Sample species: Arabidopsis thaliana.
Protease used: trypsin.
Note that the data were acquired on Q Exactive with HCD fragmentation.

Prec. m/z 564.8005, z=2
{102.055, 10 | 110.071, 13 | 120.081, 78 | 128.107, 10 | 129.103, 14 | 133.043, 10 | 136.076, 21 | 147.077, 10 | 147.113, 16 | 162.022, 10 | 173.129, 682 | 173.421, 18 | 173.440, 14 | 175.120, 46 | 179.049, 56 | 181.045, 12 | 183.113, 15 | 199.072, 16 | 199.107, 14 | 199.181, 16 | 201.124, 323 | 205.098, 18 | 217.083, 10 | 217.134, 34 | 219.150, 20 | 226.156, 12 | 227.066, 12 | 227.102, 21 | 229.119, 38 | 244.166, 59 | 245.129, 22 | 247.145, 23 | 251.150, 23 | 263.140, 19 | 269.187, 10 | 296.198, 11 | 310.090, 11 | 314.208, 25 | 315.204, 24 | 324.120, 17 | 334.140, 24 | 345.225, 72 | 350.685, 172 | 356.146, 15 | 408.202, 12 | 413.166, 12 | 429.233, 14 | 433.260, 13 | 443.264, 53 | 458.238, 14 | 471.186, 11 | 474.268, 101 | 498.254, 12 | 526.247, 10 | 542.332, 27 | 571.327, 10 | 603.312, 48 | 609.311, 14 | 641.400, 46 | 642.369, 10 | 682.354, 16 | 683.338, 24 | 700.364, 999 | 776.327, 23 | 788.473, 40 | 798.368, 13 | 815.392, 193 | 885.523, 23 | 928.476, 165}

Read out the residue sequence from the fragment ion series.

Precursor m/z 564.8005, charge 2+, neutral mass 1127.586 Da.

Stepping through the y ions from the C-terminus, beginning from water plus a proton (19.018):
y1 175.120: +156.102 = R
y3 345.225: +170.105 = perhaps A + V, or G + L/I (order unknown)
y4 474.268: +129.043 = E
y5 603.312: +129.044 = E
y6 700.364: +97.052 = P
y7 815.392: +115.028 = D
y8 928.476: +113.084 = L/I
MH+ exceeds the last y ion by 200.12, corresponding to perhaps L/I + S, or T + V (order unknown)

b ions: N-terminus first, starting mass one proton (1.007):
b2 201.124: +200.117 = perhaps L/I + S, or T + V (order unknown)
b3 314.208: +113.084 = L/I
b4 429.233: +115.025 = D

Partial sequence: <gap 200.117>LDPEE<gap 170.105>R. Mass does not tell L from I, so L stands for either.

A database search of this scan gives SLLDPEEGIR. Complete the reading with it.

Gap 200.117 -> SL (200.116)
Gap 170.105 -> GI (170.106)
Whole peptide: calculated 1127.582 Da, measured 1127.586.

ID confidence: secure, 99%
Assigned peaks: y6 = 700.364, a2 = 173.129, b2 = 201.124, y7 = 815.392, y6^2+ = 350.685, y8 = 928.476, y4 = 474.268, y3 = 345.225, y5 = 603.312, y1 = 175.120, int LD = 229.119, b3 = 314.208, y6-NH3 = 683.338, int PE = 227.102, y6-H2O = 682.354, b2-H2O = 183.113, int PEE = 356.146, b4 = 429.233, int PE-CO = 199.107, y7-NH3 = 798.368, y7^2+ = 408.202, int PEEG = 413.166, b3-H2O = 296.198, imm. E = 102.055